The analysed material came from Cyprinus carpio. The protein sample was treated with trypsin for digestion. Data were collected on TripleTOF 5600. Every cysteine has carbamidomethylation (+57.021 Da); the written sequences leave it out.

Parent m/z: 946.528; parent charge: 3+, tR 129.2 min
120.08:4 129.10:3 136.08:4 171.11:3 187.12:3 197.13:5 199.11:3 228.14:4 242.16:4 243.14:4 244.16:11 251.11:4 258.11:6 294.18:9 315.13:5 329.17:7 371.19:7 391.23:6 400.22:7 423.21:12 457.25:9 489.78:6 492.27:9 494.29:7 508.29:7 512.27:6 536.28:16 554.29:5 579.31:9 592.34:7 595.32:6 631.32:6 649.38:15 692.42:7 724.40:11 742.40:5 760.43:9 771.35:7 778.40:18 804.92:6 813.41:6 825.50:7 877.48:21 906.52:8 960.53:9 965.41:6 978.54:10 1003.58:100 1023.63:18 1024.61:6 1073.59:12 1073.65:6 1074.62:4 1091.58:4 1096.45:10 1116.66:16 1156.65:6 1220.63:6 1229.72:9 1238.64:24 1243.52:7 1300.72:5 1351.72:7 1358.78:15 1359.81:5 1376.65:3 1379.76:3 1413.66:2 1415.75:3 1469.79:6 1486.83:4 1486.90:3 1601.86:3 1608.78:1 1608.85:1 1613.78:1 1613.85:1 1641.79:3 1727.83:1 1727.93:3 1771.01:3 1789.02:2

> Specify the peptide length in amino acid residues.
Residues: 25.

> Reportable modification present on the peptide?
Modified: yes (oxidation on M11).

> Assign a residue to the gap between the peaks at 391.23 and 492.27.
Here the gap is 101.04, a match for threonine (T) with its residue mass of 101.05.

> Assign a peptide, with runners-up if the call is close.
ADVHLLEVTLM(ox)LQELLPTILSTFPK
Probability correct: 99%
Other contenders: -

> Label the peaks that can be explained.
y2 = 244.16, y3 = 391.23, y4 = 492.27, y5 = 579.31, y8 = 906.52, y9 = 1003.58, y10 = 1116.66, y12 = 1358.78, y13 = 1486.83, b5 = 536.28, b6 = 649.38, b7 = 778.40, b8 = 877.48, b9 = 978.54, b11 = 1238.64, b12 = 1351.72, b14 = 1608.85, b14++ = 804.92, b19++ = 1073.59, y1-H2O = 129.10, b9-H2O = 960.53, b11-H2O = 1220.63, a5 = 508.29, int PT-CO = 171.11, int PT = 199.11, int LQE = 371.19, immonium F = 120.08

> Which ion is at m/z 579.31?
The identity of the m/z 579.31 peak is y5: the last 5 residues (STFPK), charge 1+.

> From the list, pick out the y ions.
y2, y3, y4, y5, y8, y9, y10, y12 and y13.